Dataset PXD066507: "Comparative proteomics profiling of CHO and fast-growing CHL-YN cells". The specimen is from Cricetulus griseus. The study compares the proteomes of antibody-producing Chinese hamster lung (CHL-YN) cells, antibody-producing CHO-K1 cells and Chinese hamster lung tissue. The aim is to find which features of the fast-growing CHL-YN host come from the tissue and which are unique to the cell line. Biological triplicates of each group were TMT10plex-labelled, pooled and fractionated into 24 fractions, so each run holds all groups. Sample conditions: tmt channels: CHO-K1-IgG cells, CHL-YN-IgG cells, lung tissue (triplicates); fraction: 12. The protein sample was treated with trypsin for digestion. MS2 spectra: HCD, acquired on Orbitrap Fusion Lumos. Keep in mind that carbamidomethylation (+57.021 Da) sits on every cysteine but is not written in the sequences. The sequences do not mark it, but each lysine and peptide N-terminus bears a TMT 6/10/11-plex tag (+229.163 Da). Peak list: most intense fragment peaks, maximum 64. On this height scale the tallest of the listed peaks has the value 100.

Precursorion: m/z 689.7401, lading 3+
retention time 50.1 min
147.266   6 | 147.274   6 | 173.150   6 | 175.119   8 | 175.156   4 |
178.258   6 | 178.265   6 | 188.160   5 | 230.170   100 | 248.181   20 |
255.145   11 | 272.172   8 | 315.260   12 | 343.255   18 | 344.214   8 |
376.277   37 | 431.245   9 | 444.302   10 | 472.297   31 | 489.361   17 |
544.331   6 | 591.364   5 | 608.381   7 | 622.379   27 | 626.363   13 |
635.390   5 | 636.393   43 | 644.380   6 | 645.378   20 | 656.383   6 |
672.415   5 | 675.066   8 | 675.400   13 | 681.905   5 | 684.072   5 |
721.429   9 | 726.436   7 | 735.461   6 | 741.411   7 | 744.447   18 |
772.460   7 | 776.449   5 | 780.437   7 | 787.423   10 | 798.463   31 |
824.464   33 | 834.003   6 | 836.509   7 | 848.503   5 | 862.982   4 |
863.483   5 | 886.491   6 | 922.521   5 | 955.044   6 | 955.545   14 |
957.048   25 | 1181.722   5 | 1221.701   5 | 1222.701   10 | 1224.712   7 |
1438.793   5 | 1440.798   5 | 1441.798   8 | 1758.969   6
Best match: LEPSMVKPTPGVTPR - 0.99
Modifications: only the fixed ones
Elemental formula: C87[13C]8H161N21[15N]2O25S
Calculated mass: 2066.1964 Da
Matched intensity: 46%
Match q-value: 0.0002
From protein: Borealin (Cdca8, A0A8C2LQF1)
Residues: 175-189
Measured neutral mass: 2066.198 Da
Marked peaks:
whole tag	230.170
y8	824.464
b2	472.297
b11(2+)	798.463
b7(2+)	622.379
b1	343.255
y6	626.363
a1	315.260
y2-17	255.145
a2	444.302
b5	787.423
b9(2+)	721.429
y2	272.172
y1	175.119
int PSMVK	772.460
b4	656.383
b6	886.491
y9	1181.722
y9(2+)	591.364
y14(2+) 13C	863.483
y14(2+)	862.982
Likely interfering peptide: NSITVPYK/2 at m/z 690.42, with y1 376.277, b2 431.245, b3 544.331, y3 636.393, b4 645.378, y4 735.461, b5 744.447, y5 836.509